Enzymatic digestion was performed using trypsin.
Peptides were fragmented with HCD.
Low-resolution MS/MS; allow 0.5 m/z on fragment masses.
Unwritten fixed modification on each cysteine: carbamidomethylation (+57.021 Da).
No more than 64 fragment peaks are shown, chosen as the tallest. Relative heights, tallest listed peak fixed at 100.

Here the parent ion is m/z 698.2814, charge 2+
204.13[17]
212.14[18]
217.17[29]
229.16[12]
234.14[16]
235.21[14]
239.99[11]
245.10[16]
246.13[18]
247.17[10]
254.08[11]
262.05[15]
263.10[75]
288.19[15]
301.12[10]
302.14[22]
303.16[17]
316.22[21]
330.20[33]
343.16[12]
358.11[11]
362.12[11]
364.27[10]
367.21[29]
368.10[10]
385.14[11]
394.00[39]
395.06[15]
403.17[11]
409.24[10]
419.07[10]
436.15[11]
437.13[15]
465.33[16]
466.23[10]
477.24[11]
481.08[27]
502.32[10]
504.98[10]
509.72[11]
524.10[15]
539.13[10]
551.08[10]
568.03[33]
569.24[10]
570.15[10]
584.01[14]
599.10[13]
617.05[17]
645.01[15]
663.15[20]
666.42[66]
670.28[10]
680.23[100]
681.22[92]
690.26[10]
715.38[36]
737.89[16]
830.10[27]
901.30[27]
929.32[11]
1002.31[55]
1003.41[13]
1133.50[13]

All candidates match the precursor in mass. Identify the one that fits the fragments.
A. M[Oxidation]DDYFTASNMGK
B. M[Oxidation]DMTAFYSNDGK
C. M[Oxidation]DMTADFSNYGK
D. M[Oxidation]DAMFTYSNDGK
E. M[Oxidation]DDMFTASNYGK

Pick C, M[Oxidation]DMTADFSNYGK.

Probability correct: 98%
Ions assigned: 204.13 = y2+, 245.10 = b2-H2O+, 263.10 = b2+, 358.11 = y6++, 367.21 = y3+, 368.10 = y3+ 13C, 394.00 = b3+, 395.06 = b3+ 13C, 481.08 = y4+, 551.08 = y5-NH3+, 568.03 = y5+, 663.15 = b6-H2O+, 715.38 = y6+, 830.10 = y7+, 901.30 = y8+, 1002.31 = y9+, 1003.41 = y9+ 13C, 1133.50 = y10+